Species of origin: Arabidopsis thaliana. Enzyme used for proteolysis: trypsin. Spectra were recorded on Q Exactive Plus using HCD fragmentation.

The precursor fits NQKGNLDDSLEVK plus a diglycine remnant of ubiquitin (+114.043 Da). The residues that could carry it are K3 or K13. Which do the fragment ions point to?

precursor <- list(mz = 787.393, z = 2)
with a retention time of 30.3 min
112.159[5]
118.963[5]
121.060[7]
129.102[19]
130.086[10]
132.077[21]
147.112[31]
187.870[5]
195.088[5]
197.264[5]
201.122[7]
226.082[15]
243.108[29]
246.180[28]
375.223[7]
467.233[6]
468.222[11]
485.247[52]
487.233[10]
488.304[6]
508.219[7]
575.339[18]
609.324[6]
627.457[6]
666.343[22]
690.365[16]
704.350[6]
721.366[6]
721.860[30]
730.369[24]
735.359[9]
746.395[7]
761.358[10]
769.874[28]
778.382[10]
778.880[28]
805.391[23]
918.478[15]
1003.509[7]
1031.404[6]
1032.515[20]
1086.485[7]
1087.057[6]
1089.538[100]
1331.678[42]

Agreement with y1 at 147.112, b3 at 485.247 and y10 at 1089.538 is found for K3 but not for K13. It is on K3, making the peptide NQK(gg)GNLDDSLEVK.

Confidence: firm
Fragment annotation:
mz,ion
147.112,y1
246.180,y2
375.223,y3
488.304,y4
575.339,y5
690.365,y6
805.391,y7
918.478,y8
1032.515,y9
1089.538,y10
1331.678,y11
666.343,y11 2+
730.369,y12 2+
243.108,b2
485.247,b3
1086.485,b9
129.102,y1-H2O
130.086,y1-NH3
721.366,y12-H2O 2+
721.860,y12-NH3 2+
226.082,b2-NH3
467.233,b3-H2O
468.222,b3-NH3
778.382,prec-H2O 2+
778.880,prec-NH3 2+
201.122,int SL